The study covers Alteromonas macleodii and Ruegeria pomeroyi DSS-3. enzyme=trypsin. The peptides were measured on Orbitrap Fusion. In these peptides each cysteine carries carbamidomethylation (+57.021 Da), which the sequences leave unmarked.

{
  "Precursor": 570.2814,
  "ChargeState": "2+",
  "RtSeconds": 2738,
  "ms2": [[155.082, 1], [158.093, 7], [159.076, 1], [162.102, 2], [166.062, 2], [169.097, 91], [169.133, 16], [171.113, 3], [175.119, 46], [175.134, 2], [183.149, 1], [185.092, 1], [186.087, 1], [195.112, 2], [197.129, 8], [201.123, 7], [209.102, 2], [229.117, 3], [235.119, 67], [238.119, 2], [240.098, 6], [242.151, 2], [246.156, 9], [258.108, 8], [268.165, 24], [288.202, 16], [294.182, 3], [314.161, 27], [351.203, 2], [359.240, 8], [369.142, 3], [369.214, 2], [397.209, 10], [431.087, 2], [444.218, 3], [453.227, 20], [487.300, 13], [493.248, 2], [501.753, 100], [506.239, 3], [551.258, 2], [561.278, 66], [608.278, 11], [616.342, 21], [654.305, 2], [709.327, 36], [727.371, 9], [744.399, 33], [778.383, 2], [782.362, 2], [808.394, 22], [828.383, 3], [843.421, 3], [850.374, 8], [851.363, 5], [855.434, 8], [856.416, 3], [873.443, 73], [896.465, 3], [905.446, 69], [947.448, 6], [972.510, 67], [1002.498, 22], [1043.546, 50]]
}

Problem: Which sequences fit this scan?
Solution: HPPVTGGFGDR [99%]

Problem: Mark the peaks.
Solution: 158.093 (y1-NH3), 159.076 (int TG), 169.133 (int PV-CO), 175.119 (y1), 195.112 (int PP), 197.129 (int PV), 201.123 (int VT), 235.119 (b2), 294.182 (int PPV), 314.161 (b3-H2O), 444.218 (y9-H2O^2), 453.227 (y9^2), 501.753 (y10^2), 551.258 (y5), 561.278 (precursor-H2O^2), 608.278 (y6), 709.327 (y7), 808.394 (y8), 905.446 (y9), 1002.498 (y10)

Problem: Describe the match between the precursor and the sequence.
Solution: Taking 570.2833 as the calculated m/z, the error equals -3.3 ppm.

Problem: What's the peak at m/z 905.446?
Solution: You are looking at y9 at m/z 905.446, which corresponds to the last 9 residues (PVTGGFGDR), charge 1+.

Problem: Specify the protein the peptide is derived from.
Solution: 5'-deoxynucleotidase (SPO2028, Q5LRU6, Ruegeria pomeroyi), residues 188 to 198.